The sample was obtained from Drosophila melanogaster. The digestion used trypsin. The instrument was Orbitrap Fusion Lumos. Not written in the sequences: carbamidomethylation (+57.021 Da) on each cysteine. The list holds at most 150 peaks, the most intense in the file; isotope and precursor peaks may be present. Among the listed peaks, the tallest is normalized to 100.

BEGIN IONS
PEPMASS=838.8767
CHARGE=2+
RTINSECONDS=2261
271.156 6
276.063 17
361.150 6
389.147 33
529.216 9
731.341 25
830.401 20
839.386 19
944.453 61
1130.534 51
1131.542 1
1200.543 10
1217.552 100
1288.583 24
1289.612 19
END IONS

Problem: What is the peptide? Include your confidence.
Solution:
1) CDLASWNVNNEQAR [0.99]

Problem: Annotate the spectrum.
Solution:
  276.063 b(2)
  361.150 a(3)
  389.147 b(3)
  529.216 b(5)-H2O
  731.341 y(6)
  830.401 y(7)
  944.453 y(8)
  1130.534 y(9)
  1131.542 y(9) iso1
  1200.543 y(10)-NH3
  1217.552 y(10)
  1288.583 y(11)

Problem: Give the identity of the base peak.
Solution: The peak at m/z 1217.552 is assigned to y(10), which represents the last 10 residues (SWNVNNEQAR), charge 1+.

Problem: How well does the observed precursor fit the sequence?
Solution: m/z calculated: 838.8759. Resulting error: +0.9 ppm.

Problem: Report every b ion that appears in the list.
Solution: b2 and b3.

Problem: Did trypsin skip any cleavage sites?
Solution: Count: 0.